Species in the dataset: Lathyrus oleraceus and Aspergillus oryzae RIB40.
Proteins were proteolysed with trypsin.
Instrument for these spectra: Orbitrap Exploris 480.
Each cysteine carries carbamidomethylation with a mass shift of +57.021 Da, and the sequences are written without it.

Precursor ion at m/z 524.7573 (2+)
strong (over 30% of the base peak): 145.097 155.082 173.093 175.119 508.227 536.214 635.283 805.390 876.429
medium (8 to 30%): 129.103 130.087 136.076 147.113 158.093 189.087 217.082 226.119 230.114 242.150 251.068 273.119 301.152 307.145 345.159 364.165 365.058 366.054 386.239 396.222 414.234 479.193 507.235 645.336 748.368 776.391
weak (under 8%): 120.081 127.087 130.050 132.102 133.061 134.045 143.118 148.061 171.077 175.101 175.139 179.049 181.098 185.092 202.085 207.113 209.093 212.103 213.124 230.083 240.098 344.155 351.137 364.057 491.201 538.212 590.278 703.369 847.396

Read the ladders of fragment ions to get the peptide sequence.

With a charge of 2+, the precursor at m/z 524.7573 amounts to 1047.500 Da as a neutral molecule.

Beginning at water plus a proton (19.018), read the y ions from the C-terminus:
y1 147.113: +128.095 = K
y2 307.145: +160.032 = C(+57.02)
y3 364.165: +57.020 = G
y4 479.193: +115.028 = tentatively D
y5 536.214: +57.021 = G
y6 635.283: +99.069 = V
y7 748.368: +113.085 = L/I
y8 805.390: +57.022 = G
y9 876.429: +71.039 = A
From the last y ion to the intact peptide (MH+): 172.08 = a gap, perhaps A + T

The b ladder begins at 1.007 (a proton) and is read from the N-terminus:
b2 173.093: +172.086 = a gap, perhaps A + T
b 301.152: +128.059 = a gap, perhaps Q, or A + G
b 414.234: +113.082 = L/I

Result: <172.086>AGLVG<115.028>GCK, incomplete where a mass is shown. Any L could be I.

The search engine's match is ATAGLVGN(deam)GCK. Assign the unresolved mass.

AT accounts for the 172.086 gap (calc. 172.085).
N(deam) accounts for the 115.028 gap (calc. 115.027).
The whole peptide comes to 1047.502 Da, against 1047.500 measured.

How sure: 99%
Fragment matches: 536.21: y5, 635.28: y6, 805.39: y8, 145.10: a2, 173.09: b2, 155.08: b2-H2O, 876.43: y9, 364.17: y3, 479.19: y4, 226.12: b3-H2O, 129.10: y1-H2O, 301.15: b4, 147.11: y1, 230.11: internal TAG, 242.15: internal AGL, 748.37: y7, 307.15: y2, 130.09: y1-NH3, 386.24: a5, 396.22: b5-H2O, 414.23: b5, 212.10: internal TAG-H2O